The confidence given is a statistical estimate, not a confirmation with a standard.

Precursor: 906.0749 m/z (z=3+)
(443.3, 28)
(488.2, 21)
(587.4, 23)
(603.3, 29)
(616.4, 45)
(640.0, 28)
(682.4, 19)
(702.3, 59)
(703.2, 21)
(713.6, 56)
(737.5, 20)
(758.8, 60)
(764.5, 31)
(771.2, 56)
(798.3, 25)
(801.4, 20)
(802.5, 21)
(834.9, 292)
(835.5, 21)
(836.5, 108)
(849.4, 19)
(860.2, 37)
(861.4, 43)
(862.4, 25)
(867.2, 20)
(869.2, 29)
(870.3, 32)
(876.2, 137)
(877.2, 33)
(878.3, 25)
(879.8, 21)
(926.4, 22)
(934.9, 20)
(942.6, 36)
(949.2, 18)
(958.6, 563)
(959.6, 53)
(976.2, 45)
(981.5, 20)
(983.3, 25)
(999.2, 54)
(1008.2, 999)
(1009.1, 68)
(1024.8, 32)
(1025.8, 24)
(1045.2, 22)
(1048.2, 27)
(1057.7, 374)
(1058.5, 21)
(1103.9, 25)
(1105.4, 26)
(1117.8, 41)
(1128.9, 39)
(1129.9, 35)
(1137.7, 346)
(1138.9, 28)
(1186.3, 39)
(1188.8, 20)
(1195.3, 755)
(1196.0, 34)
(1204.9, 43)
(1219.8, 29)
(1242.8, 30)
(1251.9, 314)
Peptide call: DVLDC[Carbamidomethyl]VVDEMDFSAM[Oxidation]ELDEALRK
Probability: 95%
Other possibilities: DVLDC[Carbamidomethyl]VVDEM[Oxidation]DFSAMELDEALRK 5%
Elemental formula: C113H182N28O43S3
Bond coverage: 9 of 22
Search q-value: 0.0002
Order not fixed by the main ion series: D1-V2, D8-E9, M10-F12, S13-D18, E19-K23
Peak annotations (first sequence): 616.4 (y5) | 640.0 (y11^2) | 836.5 (y14^2 +MDF) | 958.6 (y16^2 +DE) | 1008.2 (y17^2 +V) | 1057.7 (y18^2 +V) | 1137.7 (y19^2 +C[Carbamidomethyl]) | 1195.3 (y20^2 +D) | 1251.9 (y21^2 +L) | 834.9 (y21^3) | 443.3 (b4) | 603.3 (b5 +C[Carbamidomethyl]) | 702.3 (b6 +V) | 801.4 (b7 +V) | 703.2 (b6 13C)

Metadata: The study covers Mus musculus and Rattus norvegicus. Proteolysis was carried out with trypsin. Fragmentation was carried out by CID. Fragment tolerance: 0.5 m/z.